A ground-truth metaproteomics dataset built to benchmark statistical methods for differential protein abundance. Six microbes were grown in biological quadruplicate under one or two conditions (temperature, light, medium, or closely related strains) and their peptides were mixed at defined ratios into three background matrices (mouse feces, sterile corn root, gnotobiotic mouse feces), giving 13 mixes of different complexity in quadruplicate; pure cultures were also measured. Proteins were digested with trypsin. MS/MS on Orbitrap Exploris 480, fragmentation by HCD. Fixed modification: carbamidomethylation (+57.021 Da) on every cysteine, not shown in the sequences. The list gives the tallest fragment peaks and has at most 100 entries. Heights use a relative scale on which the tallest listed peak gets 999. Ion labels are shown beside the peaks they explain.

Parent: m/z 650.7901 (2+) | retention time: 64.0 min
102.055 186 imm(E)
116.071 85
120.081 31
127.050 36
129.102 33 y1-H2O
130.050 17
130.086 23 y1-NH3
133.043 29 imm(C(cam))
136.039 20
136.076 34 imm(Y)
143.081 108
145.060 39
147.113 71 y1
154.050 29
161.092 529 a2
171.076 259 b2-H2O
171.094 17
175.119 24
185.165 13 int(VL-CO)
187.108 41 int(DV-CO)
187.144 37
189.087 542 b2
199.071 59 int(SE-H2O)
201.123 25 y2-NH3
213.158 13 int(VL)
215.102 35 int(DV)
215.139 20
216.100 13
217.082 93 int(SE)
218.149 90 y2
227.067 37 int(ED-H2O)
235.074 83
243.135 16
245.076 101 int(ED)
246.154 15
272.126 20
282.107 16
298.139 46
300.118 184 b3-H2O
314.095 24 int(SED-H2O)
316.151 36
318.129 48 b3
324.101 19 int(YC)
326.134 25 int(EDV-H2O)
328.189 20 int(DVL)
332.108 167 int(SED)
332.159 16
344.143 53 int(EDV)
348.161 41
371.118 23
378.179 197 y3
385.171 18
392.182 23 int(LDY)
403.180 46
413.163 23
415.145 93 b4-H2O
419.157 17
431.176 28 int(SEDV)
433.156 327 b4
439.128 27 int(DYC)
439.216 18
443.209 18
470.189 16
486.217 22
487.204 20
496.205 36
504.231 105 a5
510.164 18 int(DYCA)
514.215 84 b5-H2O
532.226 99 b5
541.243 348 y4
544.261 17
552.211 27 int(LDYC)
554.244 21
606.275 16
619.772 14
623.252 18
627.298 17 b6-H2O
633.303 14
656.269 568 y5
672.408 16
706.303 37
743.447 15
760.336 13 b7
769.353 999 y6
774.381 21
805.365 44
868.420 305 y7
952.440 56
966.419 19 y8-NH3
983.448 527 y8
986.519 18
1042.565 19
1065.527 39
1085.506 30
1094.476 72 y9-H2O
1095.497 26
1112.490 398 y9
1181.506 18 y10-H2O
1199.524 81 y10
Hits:
* TSEDVLDYCAK (confidence 99%)
Modified residues: only the fixed ones
Calculated monoisotopic mass: 1299.5653 Da
Mass error: +0.3 ppm
Share of listed intensity explained: 83%
Bonds covered: 10 of 10
Measured neutral mass: 1299.566 Da
Residues the ladder does not order: none